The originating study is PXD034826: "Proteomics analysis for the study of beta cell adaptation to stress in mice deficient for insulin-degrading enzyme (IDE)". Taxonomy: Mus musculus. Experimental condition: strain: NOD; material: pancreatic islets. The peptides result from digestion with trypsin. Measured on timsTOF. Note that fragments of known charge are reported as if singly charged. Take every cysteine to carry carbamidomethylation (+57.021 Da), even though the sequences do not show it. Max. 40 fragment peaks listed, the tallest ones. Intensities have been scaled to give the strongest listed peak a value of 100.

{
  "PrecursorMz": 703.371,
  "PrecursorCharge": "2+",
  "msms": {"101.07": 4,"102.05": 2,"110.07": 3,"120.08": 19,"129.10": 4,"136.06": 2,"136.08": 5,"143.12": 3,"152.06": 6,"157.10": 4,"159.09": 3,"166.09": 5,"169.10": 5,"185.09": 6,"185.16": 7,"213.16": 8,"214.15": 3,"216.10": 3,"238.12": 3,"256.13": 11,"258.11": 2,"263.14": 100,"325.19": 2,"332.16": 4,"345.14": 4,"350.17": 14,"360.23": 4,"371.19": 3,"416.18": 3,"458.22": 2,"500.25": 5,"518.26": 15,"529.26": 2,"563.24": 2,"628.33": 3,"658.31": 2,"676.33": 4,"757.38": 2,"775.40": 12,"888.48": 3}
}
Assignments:
y1 +F	166.09
y2 +P	263.14
y3 +S	350.17
y5 +PA	518.26
b2 +VL	213.16
b3 +F	360.23
b7	775.40
b8 +I	888.48
y3-H2O	332.16
y5-H2O	500.25
b7-H2O	757.38
a2	185.16
internal SP-CO	157.10
internal PA	169.10
internal SP	185.09
internal SQ	216.10
internal PAS-H2O	238.12
internal PAS	256.13
internal QE	258.11
internal SQE	345.14
internal QEI	371.19
internal ASQE	416.18
internal SQEI	458.22
imm Q	101.07
imm E	102.05
imm F	120.08
Leading candidate: VLFASQEIPASPF (very high, 99%)
Modified residues: none
Elemental formula: C67H100N14O19
Cleavages seen: 7 of 12
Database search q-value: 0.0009
Protein's organism: Mus musculus